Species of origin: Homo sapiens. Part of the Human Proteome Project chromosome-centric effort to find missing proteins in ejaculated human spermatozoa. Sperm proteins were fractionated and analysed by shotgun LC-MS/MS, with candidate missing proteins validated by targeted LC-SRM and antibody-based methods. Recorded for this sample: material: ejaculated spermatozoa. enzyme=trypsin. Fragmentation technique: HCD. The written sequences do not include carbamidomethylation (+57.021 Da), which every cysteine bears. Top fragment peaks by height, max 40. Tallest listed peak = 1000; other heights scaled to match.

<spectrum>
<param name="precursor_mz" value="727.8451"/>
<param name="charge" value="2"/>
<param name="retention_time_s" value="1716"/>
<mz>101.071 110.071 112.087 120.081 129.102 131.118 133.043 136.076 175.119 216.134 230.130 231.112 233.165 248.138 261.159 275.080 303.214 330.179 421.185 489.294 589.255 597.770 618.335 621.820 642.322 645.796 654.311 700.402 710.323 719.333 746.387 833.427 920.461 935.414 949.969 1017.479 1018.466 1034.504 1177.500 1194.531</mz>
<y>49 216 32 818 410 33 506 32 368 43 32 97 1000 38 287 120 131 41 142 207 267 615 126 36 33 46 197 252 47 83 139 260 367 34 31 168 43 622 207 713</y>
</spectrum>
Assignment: FLCNSSQEWKR
Estimated confidence: 99%
Competing matches: none
Mods: only the fixed ones; Calculated mass: 1453.6772 Da; Error: -1.1 ppm; Species: Homo sapiens; Neutral mass: 1453.676 Da
Matched peaks: 175.12 [y1 +R]; 303.21 [y2 +K]; 489.29 [y3 +W]; 618.34 [y4 +E]; 746.39 [y5 +Q]; 833.43 [y6 +S]; 920.46 [y7 +S]; 1034.50 [y8 +N]; 1194.53 [y9 +C]; 597.77 [y9²⁺]; 654.31 [y10²⁺ +L]; 261.16 [b2 +FL]; 421.19 [b3 +C]; 1017.48 [y8-NH3]; 1177.50 [y9-NH3]; 589.26 [y9-NH3²⁺]; 645.80 [y10-NH3²⁺]; 233.17 [a2]; 719.33 [precursor-NH3²⁺]; 275.08 [int(CN)]; 101.07 [imm(Q)]; 112.09 [imm(R-NH3)]; 120.08 [imm(F)]; 133.04 [imm(C(cam))]